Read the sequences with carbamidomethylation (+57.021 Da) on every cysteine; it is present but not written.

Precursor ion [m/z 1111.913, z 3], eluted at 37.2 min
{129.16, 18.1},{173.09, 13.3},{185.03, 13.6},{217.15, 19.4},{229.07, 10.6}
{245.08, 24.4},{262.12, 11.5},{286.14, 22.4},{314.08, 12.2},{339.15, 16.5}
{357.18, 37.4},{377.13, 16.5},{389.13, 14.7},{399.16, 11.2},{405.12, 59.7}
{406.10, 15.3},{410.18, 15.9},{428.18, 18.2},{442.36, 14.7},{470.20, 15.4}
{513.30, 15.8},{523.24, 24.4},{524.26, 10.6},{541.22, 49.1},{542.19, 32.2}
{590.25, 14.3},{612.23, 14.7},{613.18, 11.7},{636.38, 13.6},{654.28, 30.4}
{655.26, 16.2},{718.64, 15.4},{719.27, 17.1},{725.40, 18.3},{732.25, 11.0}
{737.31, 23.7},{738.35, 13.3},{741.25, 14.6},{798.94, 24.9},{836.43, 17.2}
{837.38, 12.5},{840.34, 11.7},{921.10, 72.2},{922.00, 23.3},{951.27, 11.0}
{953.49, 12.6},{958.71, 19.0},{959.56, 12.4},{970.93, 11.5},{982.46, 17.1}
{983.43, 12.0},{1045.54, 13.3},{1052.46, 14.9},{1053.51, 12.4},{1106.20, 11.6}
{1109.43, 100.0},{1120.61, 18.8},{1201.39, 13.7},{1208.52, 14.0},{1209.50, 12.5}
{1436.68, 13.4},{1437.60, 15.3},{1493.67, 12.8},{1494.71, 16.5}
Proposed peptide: TAIALAIAQELGNKVPFCPMVGSEVFSNEIK (almost certain)
Modifications: only the fixed ones | Formula: C149H241N37O45S2 | Calculated monoisotopic mass: 3332.7149 Da | Share of listed intensity explained: 57% | Bonds covered: 19 of 30 | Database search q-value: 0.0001 | Taxon: Drosophila melanogaster | Measured neutral mass: 3332.717 Da | Residues the ladder does not order: T1-A2, Q9-E10, L11-K14, P16-F17, P19-M20, S23-E24, S27-N28, E29-K31
Fragment ions:
{129.16, 18.1} "n/a",{173.09, 13.3} "b2",{185.03, 13.6} "n/a",{217.15, 19.4} "n/a",{229.07, 10.6} "n/a"
{245.08, 24.4} "n/a",{262.12, 11.5} "n/a",{286.14, 22.4} "b3",{314.08, 12.2} "n/a",{339.15, 16.5} "b4-H2O"
{357.18, 37.4} "b4",{377.13, 16.5} "n/a",{389.13, 14.7} "y3",{399.16, 11.2} "n/a",{405.12, 59.7} "n/a"
{406.10, 15.3} "n/a",{410.18, 15.9} "n/a",{428.18, 18.2} "n/a",{442.36, 14.7} "n/a",{470.20, 15.4} "b5"
{513.30, 15.8} "a6",{523.24, 24.4} "b6-H2O",{524.26, 10.6} "b6-H2O iso1",{541.22, 49.1} "b6",{542.19, 32.2} "n/a"
{590.25, 14.3} "y5",{612.23, 14.7} "n/a",{613.18, 11.7} "n/a",{636.38, 13.6} "b7-H2O",{654.28, 30.4} "b7"
{655.26, 16.2} "b7 iso1",{718.64, 15.4} "n/a",{719.27, 17.1} "y6-H2O or y13++",{725.40, 18.3} "b8",{732.25, 11.0} "n/a"
{737.31, 23.7} "y6",{738.35, 13.3} "y6 iso1",{741.25, 14.6} "n/a",{798.94, 24.9} "y14++",{836.43, 17.2} "y7"
{837.38, 12.5} "n/a",{840.34, 11.7} "n/a",{921.10, 72.2} "y16++",{922.00, 23.3} "n/a",{951.27, 11.0} "n/a"
{953.49, 12.6} "n/a",{958.71, 19.0} "n/a",{959.56, 12.4} "n/a",{970.93, 11.5} "y17++",{982.46, 17.1} "b10"
{983.43, 12.0} "b10 iso1",{1045.54, 13.3} "n/a",{1052.46, 14.9} "y9",{1053.51, 12.4} "y9 iso1",{1106.20, 11.6} "prec-H2O+++"
{1109.43, 100.0} "y10",{1120.61, 18.8} "n/a",{1201.39, 13.7} "n/a",{1208.52, 14.0} "y11",{1209.50, 12.5} "y11 iso1"
{1436.68, 13.4} "y13",{1437.60, 15.3} "n/a",{1493.67, 12.8} "b15",{1494.71, 16.5} "n/a"

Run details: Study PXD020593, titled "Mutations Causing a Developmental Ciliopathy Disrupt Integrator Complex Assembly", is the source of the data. Species in the dataset: Drosophila melanogaster and Homo sapiens. Recorded for this sample: strain: S2. The peptides result from digestion with trypsin. The spectra were recorded on Orbitrap Fusion. Fragment tolerance: 0.5 m/z.